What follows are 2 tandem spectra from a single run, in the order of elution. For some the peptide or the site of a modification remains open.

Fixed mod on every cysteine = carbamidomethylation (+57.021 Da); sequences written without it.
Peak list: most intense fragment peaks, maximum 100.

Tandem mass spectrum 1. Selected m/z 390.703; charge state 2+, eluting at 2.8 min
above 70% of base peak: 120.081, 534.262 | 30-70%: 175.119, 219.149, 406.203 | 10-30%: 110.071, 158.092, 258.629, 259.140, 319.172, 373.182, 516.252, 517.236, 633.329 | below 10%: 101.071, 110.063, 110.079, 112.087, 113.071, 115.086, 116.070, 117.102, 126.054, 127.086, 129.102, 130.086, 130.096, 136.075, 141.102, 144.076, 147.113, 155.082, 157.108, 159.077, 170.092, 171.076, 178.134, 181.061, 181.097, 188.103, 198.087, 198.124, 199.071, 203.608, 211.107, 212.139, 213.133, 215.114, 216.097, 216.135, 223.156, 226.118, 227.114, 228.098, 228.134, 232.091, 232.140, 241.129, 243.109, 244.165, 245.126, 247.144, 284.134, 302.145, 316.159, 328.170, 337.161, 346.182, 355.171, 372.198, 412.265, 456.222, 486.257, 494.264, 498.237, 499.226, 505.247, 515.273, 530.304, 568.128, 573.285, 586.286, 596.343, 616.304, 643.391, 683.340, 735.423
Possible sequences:
1. FVQSSGR, probability 0.90
Modified residues: none
Chemical formula: C33H53N11O11
Precursor neutral mass: 779.391 Da
Labelled peaks:
mz,ion
101.071,imm. Q
112.087,imm. R-NH3
120.081,imm. F
157.108,y1-H2O
158.092,y1-NH3
175.119,y1
188.103,int. QS-CO
198.087,int. QS-H2O
203.608,y4 2+
215.114,y2-NH3
216.097,int. QS
219.149,a2
228.134,int. VQ
232.091,int. SSG
232.140,y2
247.144,b2
258.629,y5-H2O 2+
302.145,y3-NH3
319.172,y3
406.203,y4
516.252,y5-H2O
517.236,y5-NH3
534.262,y5
616.304,y6-NH3
633.329,y6

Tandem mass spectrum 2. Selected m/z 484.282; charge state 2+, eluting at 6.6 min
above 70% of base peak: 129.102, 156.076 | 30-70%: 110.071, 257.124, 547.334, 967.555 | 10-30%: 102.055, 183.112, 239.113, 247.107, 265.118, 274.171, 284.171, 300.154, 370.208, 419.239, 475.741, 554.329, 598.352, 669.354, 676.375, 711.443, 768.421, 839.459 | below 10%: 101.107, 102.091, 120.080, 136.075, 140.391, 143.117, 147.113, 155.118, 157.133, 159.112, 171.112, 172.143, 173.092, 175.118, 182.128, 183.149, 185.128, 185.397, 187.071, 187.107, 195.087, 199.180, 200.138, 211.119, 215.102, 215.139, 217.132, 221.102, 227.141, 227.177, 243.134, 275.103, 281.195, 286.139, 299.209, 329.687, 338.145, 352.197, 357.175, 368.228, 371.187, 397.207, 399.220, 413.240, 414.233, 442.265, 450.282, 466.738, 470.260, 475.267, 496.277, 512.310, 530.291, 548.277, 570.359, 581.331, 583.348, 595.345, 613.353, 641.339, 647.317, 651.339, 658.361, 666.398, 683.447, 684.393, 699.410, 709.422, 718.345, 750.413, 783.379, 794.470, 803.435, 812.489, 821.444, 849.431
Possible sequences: none found
Precursor neutral mass: 966.549 Da

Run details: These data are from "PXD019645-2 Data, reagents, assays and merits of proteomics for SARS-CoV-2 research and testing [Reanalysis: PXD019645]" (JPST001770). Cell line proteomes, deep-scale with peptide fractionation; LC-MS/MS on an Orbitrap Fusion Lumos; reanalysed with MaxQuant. Proteolysis: trypsin. Recorded on Orbitrap Fusion Lumos.